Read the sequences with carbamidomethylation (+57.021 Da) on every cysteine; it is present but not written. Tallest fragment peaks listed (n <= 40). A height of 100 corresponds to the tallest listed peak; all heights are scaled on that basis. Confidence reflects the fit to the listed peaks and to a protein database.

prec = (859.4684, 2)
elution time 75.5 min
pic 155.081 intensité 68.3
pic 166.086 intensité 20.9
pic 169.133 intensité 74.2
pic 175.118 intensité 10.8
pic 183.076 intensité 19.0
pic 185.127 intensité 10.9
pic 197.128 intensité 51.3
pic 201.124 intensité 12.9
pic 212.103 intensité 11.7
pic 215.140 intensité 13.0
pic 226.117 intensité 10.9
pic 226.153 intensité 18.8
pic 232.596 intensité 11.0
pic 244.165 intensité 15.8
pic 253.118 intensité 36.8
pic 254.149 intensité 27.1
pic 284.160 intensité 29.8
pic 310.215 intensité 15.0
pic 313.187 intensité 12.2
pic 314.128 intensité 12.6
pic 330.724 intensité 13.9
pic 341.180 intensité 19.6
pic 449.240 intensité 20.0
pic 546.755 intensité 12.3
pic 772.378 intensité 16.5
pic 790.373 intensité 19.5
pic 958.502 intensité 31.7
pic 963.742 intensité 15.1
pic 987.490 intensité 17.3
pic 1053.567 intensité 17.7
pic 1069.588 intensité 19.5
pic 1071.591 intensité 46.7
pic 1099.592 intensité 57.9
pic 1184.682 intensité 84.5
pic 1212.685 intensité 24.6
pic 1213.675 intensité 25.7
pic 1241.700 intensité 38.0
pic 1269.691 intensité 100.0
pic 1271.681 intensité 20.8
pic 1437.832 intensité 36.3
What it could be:
1) EAGFQTRPVLLGPVSF, probability 0.90
Modifications: none
Molecular formula: C80H124N20O22
Precursor mass error: +1.4 ppm
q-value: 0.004
Protein: 5-methyltetrahydropteroyltriglutamate--homocysteine S-methyltransferase (MMYC01_210175, A0A175VRB1)
Protein positions: 151-166
Taxon: Madurella mycetomatis
Precursor neutral mass: 1716.922 Da
Stretches of unproven order: E1-R7, P8-L10, P13-V14
Peaks accounted for: 166.09 y_1, 183.08 b_2-H2O, 253.12 y_2, 254.15 GPV internal, 284.16 PVS internal, 310.22 PVL internal, 341.18 GPVS internal, 449.24 y_4, 772.38 b_7-H2O, 790.37 b_7, 1071.59 a_10, 1099.59 b_10, 1184.68 a_11, 1212.69 b_11, 1241.70 a_12, 1269.69 b_12

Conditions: The sample is from Madurella mycetomatis. Experimental condition: strain: MM55; material: mycelia; treatment: iron limitation; time: 7 days; medium: iron-deplete yeast nitrogen base with glucose and glutamine, pH 6.5; extract: SDS lysate, FASP tryptic digest. Proteolysis was carried out with trypsin. The peptide ions were fragmented by HCD; the mass spectrometer was Q Exactive.